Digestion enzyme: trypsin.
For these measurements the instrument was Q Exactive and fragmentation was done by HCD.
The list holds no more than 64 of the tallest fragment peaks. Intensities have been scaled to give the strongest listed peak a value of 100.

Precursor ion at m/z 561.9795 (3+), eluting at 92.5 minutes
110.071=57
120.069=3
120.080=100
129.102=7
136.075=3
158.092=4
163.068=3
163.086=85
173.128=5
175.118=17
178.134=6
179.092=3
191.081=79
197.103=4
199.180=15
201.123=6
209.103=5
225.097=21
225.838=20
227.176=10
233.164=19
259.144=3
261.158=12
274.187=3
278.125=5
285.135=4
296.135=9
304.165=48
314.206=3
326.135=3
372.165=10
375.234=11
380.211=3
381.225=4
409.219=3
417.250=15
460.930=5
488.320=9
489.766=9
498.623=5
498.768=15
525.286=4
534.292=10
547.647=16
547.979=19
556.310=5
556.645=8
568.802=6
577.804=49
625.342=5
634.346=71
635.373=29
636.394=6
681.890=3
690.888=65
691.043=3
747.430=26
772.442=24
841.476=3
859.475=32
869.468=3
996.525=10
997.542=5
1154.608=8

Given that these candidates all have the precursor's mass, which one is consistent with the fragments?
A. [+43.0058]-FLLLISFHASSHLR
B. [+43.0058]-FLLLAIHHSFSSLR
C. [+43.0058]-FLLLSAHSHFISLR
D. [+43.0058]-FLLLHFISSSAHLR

Candidate C. Compare the matched b and y ions: 9 for A, 10 for B, 16 for C and 9 for D.

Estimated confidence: fairly high
Labelled peaks:
  175.118 y1
  375.234 y3
  488.320 y4
  772.442 y6
  859.475 y7
  996.525 y8
  498.768 y8++
  534.292 y9++
  1154.608 y10
  577.804 y10++
  634.346 y11++
  690.888 y12++
  460.930 y12+++
  747.430 y13++
  498.623 y13+++
  191.081 b1
  304.165 b2
  417.250 b3
  158.092 y1-NH3
  489.766 y8-H2O++
  568.802 y10-H2O++
  625.342 y11-H2O++
  681.890 y12-H2O++
  163.086 a1
  556.310 p-NH3+++
  173.128 internal-LS-CO
  197.103 internal-HS-CO
  199.180 internal-LL-CO
  201.123 internal-LS
  209.103 internal-AH
  225.097 internal-HS
  227.176 internal-LL
  233.164 internal-FI-CO
  261.158 internal-FI
  278.125 internal-SAH-H2O
  285.135 internal-HF
  296.135 internal-SAH
  314.206 internal-LLS
  372.165 internal-SHF
  409.219 internal-LSAH
  110.071 Imm-H
  120.080 Imm-F
  556.645 p-NH3+++ 13C